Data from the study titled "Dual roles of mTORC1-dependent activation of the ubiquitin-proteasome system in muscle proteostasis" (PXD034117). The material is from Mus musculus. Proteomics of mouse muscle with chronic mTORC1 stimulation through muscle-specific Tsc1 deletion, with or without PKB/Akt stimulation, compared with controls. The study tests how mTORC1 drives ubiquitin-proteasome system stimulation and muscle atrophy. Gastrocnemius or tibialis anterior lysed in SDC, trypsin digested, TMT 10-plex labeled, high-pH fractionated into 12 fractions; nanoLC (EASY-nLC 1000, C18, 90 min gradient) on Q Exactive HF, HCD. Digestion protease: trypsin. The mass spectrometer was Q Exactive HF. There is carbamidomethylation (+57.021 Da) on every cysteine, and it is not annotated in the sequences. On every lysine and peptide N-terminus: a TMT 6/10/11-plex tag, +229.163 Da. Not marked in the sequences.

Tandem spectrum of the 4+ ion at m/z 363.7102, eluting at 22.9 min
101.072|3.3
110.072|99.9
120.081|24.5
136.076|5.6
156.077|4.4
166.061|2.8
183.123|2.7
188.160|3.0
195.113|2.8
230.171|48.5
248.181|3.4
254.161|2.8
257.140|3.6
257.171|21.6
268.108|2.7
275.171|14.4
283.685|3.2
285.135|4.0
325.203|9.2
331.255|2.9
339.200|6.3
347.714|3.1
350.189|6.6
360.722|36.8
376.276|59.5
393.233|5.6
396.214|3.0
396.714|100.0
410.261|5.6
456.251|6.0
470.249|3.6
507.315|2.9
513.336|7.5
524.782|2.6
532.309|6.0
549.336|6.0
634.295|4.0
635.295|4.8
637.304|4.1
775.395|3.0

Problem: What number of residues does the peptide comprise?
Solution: It has 7 residues.

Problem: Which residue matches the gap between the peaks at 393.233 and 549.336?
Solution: The spacing of 156.103 matches arginine (R), whose residue mass is 156.101.

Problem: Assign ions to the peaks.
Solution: 101.072 = Q immonium | 110.072 = H immonium | 120.081 = F immonium | 136.076 = Y immonium | 230.171 = tag ion | 257.140 = int. FH-CO | 257.171 = y2 2+ | 275.171 = b2 2+ | 285.135 = int. FH | 339.200 = b3 2+ | 376.276 = y1 | 393.233 = b1 | 396.714 = b4 2+ | 470.249 = b5 2+ | 513.336 = y2 | 532.309 = b2-NH3 | 549.336 = b2 | 775.395 = b4-NH3

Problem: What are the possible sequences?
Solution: YRQDFHK (0.99)

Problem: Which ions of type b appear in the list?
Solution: b1, b2, b3, b4 and b5.